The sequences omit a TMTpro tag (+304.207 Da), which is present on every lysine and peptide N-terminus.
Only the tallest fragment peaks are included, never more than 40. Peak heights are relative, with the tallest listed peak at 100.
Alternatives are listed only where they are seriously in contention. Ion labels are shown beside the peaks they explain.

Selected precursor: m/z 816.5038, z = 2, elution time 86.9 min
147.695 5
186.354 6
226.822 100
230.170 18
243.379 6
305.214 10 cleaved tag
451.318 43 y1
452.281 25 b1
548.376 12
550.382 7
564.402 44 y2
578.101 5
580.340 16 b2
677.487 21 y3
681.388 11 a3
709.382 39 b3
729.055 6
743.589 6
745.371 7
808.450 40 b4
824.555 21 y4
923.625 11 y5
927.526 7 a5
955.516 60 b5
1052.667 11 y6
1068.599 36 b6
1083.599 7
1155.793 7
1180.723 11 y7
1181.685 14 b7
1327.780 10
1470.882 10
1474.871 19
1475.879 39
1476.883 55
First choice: FQEVFILK - near certain
Formula: C67[13C]14H128N12[15N]4O18
Error: -0.8 ppm
Explained intensity: 56%
Cleavages seen: 7 of 7
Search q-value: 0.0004

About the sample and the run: Proteins were cut into peptides with trypsin. Mass spectrometer: Orbitrap Fusion Lumos.